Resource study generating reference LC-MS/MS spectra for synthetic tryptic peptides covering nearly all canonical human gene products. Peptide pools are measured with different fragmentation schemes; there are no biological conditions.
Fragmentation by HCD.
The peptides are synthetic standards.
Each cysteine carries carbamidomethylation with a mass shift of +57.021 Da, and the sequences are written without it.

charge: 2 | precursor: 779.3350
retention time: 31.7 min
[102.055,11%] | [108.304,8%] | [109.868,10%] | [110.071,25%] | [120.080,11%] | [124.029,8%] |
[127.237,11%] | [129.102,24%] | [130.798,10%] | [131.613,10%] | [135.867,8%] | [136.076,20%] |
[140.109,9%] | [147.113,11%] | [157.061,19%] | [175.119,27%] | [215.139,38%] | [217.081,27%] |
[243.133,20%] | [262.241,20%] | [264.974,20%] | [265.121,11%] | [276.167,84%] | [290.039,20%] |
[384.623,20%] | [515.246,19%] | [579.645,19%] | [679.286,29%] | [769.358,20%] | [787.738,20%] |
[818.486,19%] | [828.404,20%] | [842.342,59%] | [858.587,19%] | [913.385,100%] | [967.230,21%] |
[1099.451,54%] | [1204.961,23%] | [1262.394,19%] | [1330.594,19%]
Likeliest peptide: LEDTWAYCQDTR 99%
PTMs: only the fixed ones
Formula: C66H96N18O24S
Error: -0.7 ppm
Intensity explained: 50%
Neutral mass: 1556.655 Da
Order not shown by the fragments: L1-E2, D3-T4, C8-D10
Fragment assignments:
102.055: Imm-E
136.076: Imm-Y
175.119: y1
215.139: a2
217.081: internal DT
243.133: b2
276.167: y2
679.286: y5
842.342: y6
913.385: y7
1099.451: y8